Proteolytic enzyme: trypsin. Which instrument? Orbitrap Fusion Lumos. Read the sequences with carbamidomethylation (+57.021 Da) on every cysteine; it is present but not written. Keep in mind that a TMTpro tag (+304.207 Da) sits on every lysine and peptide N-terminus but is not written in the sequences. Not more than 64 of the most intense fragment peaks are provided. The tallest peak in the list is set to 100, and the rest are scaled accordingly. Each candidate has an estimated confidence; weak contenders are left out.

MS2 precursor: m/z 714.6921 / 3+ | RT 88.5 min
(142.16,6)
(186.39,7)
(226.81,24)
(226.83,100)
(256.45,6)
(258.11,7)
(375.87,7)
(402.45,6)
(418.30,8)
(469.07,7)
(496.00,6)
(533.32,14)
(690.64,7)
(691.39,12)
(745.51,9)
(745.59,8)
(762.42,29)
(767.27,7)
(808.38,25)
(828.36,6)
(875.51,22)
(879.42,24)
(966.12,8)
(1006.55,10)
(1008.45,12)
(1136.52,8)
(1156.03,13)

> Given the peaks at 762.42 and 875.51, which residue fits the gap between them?
A residue mass of 113.08, that of leucine or isoleucine (L/I), matches the observed gap of 113.09.

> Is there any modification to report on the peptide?
Modifications to report: none.

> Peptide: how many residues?
16 residues long.

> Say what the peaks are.
691.39 = y6 | 762.42 = y7 | 875.51 = y8 | 1006.55 = y9 | 418.30 = b1 | 533.32 = b2 | 808.38 = b4 | 879.42 = b5 | 1008.45 = b6 | 1136.52 = b7 | 258.11 = internal EQ

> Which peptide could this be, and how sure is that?
* LDCDAEQMIAAQFGLR - high

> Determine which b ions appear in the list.
b1, b2, b4, b5, b6 and b7.